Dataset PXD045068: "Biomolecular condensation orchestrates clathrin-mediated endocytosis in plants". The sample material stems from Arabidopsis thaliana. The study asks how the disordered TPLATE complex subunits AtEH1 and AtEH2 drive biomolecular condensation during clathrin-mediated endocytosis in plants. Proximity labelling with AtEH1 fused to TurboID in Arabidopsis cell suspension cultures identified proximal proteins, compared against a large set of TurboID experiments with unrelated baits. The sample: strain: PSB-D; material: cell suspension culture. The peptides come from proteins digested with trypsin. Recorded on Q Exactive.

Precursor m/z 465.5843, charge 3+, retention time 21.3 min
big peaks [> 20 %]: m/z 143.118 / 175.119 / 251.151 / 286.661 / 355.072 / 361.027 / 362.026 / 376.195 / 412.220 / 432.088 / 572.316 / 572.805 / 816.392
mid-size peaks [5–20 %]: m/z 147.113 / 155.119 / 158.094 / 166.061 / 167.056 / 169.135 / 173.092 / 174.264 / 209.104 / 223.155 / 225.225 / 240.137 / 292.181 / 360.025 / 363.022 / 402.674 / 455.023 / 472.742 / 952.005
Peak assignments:
- y1, 175.119
- y3, 376.195
- y5, 572.316
- y5++, 286.661
- y7, 816.392
- y8++, 472.742
- y10++, 572.805
- b2, 251.151
- b7++, 412.220
- y1-NH3, 158.094
- a2, 223.155
Assignment: LHSLKEDPVSNR
Chance of being right: 99%
Modified residues: none; Formula: C59H99N19O20; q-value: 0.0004; Stretches of unproven order: L1-H2, S3-L4, E6-D7, P8-V9, S10-N11